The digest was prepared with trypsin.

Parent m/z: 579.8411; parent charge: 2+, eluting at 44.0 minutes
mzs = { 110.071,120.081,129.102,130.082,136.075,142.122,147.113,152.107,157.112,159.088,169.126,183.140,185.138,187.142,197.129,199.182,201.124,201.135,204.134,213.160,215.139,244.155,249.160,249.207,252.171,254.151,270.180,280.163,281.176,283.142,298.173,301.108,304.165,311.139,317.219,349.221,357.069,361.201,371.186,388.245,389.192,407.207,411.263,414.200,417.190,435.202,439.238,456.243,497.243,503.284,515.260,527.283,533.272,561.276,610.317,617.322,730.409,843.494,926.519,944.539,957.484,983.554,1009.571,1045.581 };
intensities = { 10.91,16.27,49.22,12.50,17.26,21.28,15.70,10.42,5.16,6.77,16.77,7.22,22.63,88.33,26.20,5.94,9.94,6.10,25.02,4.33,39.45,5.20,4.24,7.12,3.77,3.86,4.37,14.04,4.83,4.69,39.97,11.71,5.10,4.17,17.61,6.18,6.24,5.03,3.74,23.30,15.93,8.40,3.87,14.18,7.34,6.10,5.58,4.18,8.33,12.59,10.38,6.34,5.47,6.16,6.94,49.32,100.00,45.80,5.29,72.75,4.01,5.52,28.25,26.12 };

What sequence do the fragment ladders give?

The uncharged mass of the precursor at m/z 579.8411 (2+) is 1157.668 Da.

y series, read from the C-terminus, beginning at water plus a proton (19.018):
y1 147.113: +128.095 = K
y2 204.134: +57.021 = G
y3 317.219: +113.085 = L/I
y ion 503.284: +186.065 = possibly W, or A + D, or E + G (order not shown)
y ion 617.322: +114.038 = N
y ion 730.409: +113.087 = L/I
y ion 843.494: +113.085 = L/I
y ion 944.539: +101.045 = T
y ion 1045.581: +101.042 = T
What is left from the last y ion to MH+: 113.09 = L/I

What the steps support is LTTLLN<186.065>LGK; they leave the rest open. Read L as L or I.

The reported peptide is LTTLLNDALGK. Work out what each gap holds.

- DA: calculated 186.064, observed 186.065
Calculated mass 1157.666 Da; observed 1157.668 Da.

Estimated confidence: high, 99%
Annotation: [(129.10, "y1-H2O"), (147.11, "y1"), (187.14, "a2"), (197.13, "b2-H2O"), (204.13, "y2"), (215.14, "b2"), (298.17, "b3-H2O"), (317.22, "y3"), (411.26, "b4-H2O"), (414.20, "int. LNDA"), (456.24, "int. LLND"), (503.28, "y5"), (617.32, "y6"), (730.41, "y7"), (843.49, "y8"), (944.54, "y9"), (1045.58, "y10")]